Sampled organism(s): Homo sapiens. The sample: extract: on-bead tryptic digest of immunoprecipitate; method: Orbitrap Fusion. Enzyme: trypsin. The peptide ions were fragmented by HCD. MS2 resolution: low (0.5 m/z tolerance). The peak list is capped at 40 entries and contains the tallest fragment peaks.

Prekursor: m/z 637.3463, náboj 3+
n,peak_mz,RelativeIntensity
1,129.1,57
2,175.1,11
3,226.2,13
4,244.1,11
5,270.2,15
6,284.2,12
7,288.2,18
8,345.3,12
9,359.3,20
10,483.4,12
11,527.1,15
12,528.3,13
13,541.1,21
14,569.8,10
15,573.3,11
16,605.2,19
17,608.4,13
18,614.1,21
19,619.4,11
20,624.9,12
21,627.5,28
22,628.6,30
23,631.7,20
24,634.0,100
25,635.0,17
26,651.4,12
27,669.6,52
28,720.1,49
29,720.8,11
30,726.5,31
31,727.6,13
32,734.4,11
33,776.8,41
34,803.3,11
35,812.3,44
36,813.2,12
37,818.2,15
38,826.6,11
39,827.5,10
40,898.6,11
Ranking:
- SSIALTAPDAAADPKEKPK: confident, 99%
PTMs: none; Error: +0.7 ppm; Explained intensity: 60%; Cleavages seen: 8 of 18; Protein match: AT-rich interactive domain-containing protein 1B (ARID1B, Q8NFD5); Organism: Homo sapiens; Residues the ladder does not order: P8-D13, P14-K17, P18-K19
Peak assignments: 244.1 y2; 726.5 y6; 634.0 y12^2; 669.6 y13^2; 720.1 y14^2; 776.8 y15^2; 812.3 y16^2; 175.1 b2; 288.2 b3; 359.3 b4; 573.3 b6; 129.1 y1-H2O; 226.2 y2-H2O; 270.2 b3-H2O; 483.4 y4-H2O or y9-H2O^2; 631.7 precursor-H2O^3; 727.6 y6+i